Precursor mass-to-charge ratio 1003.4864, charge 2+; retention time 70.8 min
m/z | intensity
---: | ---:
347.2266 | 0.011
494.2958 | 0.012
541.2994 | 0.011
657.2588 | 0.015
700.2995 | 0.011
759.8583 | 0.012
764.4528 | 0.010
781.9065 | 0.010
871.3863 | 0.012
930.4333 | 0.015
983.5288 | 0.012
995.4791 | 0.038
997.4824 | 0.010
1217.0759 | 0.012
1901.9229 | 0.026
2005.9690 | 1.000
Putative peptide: NSWGETNDYKGFLFVTK
Match confidence: 90%
Precursor error: +0.1 ppm; Explained intensity: 88%; Bond coverage: 4 of 16; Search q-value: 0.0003; Residues the ladder does not order: N1-F12, V15-T16
Assigned peaks: 347.2266 = y3 | 494.2958 = y4 | 657.2588 = b6-H2O | 700.2995 = b12^2 | 871.3863 = b15-NH3^2 | 930.4333 = b16^2 | 2005.9690 = p

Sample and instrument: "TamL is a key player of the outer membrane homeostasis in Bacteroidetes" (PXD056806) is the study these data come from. Biological source: Flavobacterium johnsoniae. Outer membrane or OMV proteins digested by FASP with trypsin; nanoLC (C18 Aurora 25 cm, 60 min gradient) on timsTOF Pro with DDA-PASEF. Sample details: medium: CYE medium. The digestion used trypsin. Note that the instrument was timsTOF Pro.